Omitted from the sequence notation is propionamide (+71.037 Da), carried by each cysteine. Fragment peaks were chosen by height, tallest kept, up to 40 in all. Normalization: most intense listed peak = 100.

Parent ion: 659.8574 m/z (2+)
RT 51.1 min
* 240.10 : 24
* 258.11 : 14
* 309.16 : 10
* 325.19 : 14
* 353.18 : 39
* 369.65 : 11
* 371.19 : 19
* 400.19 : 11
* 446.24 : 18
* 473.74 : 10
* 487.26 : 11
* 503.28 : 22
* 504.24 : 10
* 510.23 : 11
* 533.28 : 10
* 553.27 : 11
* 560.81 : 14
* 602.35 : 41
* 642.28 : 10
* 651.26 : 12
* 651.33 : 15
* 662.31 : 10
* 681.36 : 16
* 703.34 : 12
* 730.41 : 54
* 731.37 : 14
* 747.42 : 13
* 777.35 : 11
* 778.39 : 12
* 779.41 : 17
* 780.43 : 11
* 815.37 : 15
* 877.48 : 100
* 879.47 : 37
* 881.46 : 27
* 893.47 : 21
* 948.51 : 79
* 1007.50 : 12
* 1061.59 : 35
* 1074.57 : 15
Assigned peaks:
240.10: b2-18
258.11: b2
353.18: b3-18
371.19: b3
446.24: int(AFQV)
503.28: y4
504.24: int(FQVE)
602.35: y5
730.41: y6
877.48: y7
948.51: y8
1061.59: y9
Shortlist:
* EQLAFQVEQVK (secure, 99%)
PTMs: none
Precursor error: +5.6 ppm
Intensity explained: 54%
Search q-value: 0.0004
Protein: Huntingtin-interacting protein 1-related protein (HIP1R, O75146)
Protein positions: 490-500
Species: Homo sapiens

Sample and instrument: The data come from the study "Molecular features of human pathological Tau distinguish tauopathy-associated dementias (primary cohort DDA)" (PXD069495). Sampled organism(s): Homo sapiens. Sample details: material: cerebral cortex; clinical group: chronic traumatic encephalopathy; extract: sarkosyl-insoluble fraction. Digestion protease: trypsin. The instrument in this experiment was timsTOF Pro.